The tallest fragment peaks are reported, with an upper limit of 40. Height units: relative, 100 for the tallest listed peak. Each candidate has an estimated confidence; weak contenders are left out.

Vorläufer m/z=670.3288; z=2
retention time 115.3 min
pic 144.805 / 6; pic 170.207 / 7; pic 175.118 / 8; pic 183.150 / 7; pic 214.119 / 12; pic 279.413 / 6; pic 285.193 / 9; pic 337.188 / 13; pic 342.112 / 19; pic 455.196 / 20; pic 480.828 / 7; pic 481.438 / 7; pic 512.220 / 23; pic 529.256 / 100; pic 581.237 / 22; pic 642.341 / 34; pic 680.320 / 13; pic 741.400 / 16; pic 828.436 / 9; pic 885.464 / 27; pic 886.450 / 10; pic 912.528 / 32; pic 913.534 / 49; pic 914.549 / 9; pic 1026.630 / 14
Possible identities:
1) C(+39.99)TPLGSVLPPC(+57.02)R (favoured)
Peak annotations:
175.12: y1
342.11: b3
455.20: b4
512.22: b5
529.26: y4
581.24: b6-H2O
642.34: y5
741.40: y6
828.44: y7
885.46: y8

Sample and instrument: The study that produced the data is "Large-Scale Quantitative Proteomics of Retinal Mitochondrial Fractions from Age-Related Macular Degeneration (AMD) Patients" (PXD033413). Sample source (organism): Homo sapiens. Experimental condition: material: retinal pigment epithelium, organelle-enriched fraction; clinical group: early AMD (Minnesota Grading System stage 2). enzyme=trypsin. Spectra from Orbitrap Fusion Lumos.